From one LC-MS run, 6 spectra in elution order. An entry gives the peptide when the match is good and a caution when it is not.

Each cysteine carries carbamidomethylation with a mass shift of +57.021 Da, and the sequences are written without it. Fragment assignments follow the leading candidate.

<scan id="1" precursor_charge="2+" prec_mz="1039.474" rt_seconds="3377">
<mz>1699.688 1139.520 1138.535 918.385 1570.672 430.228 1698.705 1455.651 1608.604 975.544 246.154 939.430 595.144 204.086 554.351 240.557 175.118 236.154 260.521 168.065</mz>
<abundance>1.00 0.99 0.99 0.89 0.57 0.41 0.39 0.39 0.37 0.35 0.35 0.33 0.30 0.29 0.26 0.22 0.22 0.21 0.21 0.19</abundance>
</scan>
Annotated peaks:
1138.54 → y10
918.39 → y16²⁺
1698.71 → y15
246.15 → y2
175.12 → y1
Top candidate: KLHENSDDGSEFTLEEAR via the M+1 peak 90%
Bond coverage: 5 of 17

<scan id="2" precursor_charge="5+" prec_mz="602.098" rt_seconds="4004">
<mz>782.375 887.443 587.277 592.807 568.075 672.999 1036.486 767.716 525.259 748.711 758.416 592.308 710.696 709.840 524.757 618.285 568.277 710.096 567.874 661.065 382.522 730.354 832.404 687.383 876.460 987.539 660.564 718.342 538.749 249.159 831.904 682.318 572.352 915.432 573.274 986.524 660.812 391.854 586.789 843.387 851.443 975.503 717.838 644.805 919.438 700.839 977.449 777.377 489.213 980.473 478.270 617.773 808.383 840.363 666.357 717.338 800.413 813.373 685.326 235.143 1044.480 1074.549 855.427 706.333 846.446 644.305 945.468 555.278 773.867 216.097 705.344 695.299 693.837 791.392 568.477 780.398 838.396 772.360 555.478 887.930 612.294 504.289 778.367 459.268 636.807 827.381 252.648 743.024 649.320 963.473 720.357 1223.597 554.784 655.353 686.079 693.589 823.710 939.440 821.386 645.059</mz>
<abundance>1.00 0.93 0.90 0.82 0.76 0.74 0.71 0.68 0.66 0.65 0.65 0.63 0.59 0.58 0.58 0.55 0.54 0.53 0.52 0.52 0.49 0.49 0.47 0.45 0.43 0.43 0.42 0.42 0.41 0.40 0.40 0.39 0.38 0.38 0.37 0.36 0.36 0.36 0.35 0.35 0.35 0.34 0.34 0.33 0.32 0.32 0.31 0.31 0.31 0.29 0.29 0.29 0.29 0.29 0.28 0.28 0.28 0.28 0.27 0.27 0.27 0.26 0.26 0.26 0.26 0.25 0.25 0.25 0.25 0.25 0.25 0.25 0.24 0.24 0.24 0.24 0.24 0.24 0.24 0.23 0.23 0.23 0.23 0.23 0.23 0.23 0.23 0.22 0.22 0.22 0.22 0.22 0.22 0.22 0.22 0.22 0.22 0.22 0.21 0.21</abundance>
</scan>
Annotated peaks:
782.38 → y13²⁺
568.08 → y25⁵⁺ isotope
568.28 → y25⁵⁺ 2nd isotope
567.87 → y25⁵⁺
730.35 → y6
832.40 → y14²⁺ isotope
831.90 → y14²⁺
915.43 → y8
586.79 → y10²⁺
644.81 → y11²⁺ isotope
700.84 → y12²⁺
980.47 → y9-CH4SO
478.27 → y4
666.36 → y6-CH4SO
1044.48 → y9
644.31 → y11²⁺
773.87 → y13-NH3²⁺
568.48 → y25⁵⁺ 3rd isotope
780.40 → y7-CH4SO
827.38 → y7-NH3
1223.60 → y11-CH4SO
823.71 → y21³⁺
Top candidate: GIPVLGHSEGVCHVYIDKEANHDM(ox)ALK via the M+1 peak 90%
Bond coverage: 11 of 26

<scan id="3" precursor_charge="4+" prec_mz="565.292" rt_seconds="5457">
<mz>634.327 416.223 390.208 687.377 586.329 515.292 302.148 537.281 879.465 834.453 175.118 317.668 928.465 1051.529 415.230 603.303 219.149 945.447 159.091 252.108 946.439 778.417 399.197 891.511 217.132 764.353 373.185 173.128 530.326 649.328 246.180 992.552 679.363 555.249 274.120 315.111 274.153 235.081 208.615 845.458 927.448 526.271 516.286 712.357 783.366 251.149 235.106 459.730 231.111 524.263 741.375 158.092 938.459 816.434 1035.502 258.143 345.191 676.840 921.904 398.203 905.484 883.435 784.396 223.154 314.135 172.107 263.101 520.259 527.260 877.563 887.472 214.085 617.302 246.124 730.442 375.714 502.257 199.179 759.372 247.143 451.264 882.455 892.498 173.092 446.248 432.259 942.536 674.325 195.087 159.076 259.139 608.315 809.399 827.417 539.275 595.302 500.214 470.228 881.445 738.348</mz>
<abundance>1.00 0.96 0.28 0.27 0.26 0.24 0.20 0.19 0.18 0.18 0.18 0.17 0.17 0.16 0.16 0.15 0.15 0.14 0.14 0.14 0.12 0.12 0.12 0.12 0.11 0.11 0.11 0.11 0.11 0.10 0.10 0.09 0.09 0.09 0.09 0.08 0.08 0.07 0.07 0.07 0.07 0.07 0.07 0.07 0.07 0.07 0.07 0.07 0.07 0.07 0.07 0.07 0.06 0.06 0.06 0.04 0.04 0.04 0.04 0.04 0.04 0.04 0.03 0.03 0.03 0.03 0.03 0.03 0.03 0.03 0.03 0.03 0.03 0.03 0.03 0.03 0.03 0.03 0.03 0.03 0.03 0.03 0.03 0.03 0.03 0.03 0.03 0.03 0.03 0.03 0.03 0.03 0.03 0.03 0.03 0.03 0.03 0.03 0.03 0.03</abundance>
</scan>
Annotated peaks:
416.22 → y4
687.38 → y7
586.33 → y6
515.29 → y5
302.15 → y3-NH3
834.45 → y8
175.12 → y1
1051.53 → b9
603.30 → b11²⁺
252.11 → b2
778.42 → b7
399.20 → y4-NH3
891.51 → b8
373.19 → PGFA internal
274.12 → IC internal
315.11 → CPG internal
235.08 → b2-NH3
208.62 → y4²⁺
526.27 → b9²⁺
712.36 → b13²⁺
524.26 → b14³⁺
158.09 → y1-NH3
816.43 → y8-H2O
676.84 → b12²⁺
905.48 → y9
887.47 → y9-H2O
246.12 → IC-CO internal
173.09 → TA internal
446.25 → b8²⁺
608.32 → b5
827.42 → b15-H2O²⁺
595.30 → y12-NH3²⁺
Top candidate: NHKLDAVICPGFAFTAVPSGR via the M+1 peak 99%
Bond coverage: 13 of 20

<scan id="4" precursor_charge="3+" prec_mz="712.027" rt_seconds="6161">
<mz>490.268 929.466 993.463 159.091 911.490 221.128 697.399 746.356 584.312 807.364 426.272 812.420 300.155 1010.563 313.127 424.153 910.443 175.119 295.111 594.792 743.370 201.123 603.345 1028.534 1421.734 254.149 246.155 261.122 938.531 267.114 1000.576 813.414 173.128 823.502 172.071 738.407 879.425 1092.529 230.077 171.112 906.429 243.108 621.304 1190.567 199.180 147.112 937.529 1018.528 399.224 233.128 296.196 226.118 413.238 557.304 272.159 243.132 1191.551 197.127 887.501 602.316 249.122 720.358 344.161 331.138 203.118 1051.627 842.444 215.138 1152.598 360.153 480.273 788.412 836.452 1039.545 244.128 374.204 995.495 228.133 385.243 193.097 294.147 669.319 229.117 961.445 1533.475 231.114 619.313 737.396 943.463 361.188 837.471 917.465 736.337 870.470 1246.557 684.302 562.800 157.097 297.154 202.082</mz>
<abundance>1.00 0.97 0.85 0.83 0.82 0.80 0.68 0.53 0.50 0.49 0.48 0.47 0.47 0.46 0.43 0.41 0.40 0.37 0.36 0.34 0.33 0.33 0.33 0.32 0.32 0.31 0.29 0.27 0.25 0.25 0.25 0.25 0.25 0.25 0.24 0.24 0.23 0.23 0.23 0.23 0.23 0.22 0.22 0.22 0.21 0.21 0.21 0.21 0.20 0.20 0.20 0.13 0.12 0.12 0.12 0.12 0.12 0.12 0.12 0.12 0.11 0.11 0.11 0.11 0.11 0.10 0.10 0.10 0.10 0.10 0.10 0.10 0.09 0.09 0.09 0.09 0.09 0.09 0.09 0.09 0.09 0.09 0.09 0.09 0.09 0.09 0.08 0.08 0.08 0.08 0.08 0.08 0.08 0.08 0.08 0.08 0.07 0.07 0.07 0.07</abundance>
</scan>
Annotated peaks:
746.36 → y14²⁺
175.12 → y1
201.12 → b2
246.16 → y2
173.13 → a2
1190.57 → y11
296.20 → b3-H2O
669.32 → y12²⁺
917.47 → y8
Top candidate: LSIIN(deam)TPGFGDTEGLEKDAR 50% or LSIINTPGFGDTEGLEKDAR via the M+1 peak 40%

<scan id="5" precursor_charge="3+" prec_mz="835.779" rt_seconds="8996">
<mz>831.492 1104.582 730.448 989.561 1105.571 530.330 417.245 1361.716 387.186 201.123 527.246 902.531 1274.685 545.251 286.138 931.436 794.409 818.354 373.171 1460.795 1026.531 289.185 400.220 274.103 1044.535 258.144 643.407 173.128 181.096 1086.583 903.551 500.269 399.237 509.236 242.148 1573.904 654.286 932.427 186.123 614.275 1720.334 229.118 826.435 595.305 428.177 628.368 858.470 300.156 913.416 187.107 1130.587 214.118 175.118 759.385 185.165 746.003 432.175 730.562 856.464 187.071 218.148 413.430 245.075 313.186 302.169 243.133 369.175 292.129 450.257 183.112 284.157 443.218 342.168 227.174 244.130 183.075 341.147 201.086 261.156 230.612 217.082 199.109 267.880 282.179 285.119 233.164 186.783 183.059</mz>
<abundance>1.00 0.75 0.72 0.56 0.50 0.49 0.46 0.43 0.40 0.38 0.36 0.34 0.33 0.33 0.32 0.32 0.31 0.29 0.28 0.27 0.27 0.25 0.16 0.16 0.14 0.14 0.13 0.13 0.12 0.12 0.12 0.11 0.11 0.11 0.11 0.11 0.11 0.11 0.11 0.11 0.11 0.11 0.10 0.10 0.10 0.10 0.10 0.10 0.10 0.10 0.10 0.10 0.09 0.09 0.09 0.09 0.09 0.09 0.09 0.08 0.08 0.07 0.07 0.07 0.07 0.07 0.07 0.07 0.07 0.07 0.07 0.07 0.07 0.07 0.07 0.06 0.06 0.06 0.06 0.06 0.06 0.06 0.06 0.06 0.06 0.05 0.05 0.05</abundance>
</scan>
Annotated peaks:
831.49 → y8
1104.58 → y11
730.45 → y7
989.56 → y10
530.33 → y5
417.25 → y4
1361.72 → y14
387.19 → b4
201.12 → y2-NH3
527.25 → b6-H2O
902.53 → y9
1274.69 → y13
545.25 → b6
286.14 → b3
931.44 → b10
818.35 → b9
373.17 → SGLD internal
1460.80 → y15
289.19 → y3
400.22 → y4-NH3
274.10 → SGE internal
1044.54 → b11
258.14 → a3
643.41 → y6
1086.58 → y11-H2O
399.24 → y4-H2O
242.15 → IQ internal
1573.90 → y16
614.28 → b7-H2O
229.12 → LD internal
300.16 → GEL internal
913.42 → b10-H2O
187.11 → VS internal
187.07 → b2
218.15 → y2
313.19 → IQA internal
302.17 → TSL internal
243.13 → EL internal
369.18 → b4-H2O
227.17 → LI internal
244.13 → VSG internal
Top candidate: ADVTSASGELIVSGLDSATSLIQAAK via the M+1 peak 99%
Bond coverage: 19 of 25

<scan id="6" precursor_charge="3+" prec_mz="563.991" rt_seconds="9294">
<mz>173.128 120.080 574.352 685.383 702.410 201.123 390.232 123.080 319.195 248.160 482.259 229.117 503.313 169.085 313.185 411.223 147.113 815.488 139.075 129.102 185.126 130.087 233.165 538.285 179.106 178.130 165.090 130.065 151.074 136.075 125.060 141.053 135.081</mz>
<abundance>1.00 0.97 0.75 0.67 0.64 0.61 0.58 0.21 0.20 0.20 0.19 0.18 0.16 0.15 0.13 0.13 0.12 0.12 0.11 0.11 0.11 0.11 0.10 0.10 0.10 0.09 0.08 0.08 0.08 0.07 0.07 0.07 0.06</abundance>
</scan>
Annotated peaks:
173.13 → a2
120.08 → imm. F
574.35 → y6
685.38 → y7-NH3
702.41 → y7
201.12 → b2
390.23 → y4
319.20 → y3
248.16 → y2
229.12 → ID internal
503.31 → y5
313.19 → LQA internal
411.22 → b4-H2O
147.11 → y1
815.49 → y8
129.10 → y1-H2O
185.13 → LA internal
130.09 → y1-NH3
Top candidate: SLIDLANFLQAIAATK via the M+1 peak 98%
Bond coverage: 9 of 15

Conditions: Source species: Mytilus edulis. Recorded for this sample: material: digestive gland mitochondria; extract: phosphoprotein enrichment; treatment: hypoxia-reoxygenation (10 min anoxia, 15 min reoxygenation). The digestion used trypsin. The data come from Q Exactive.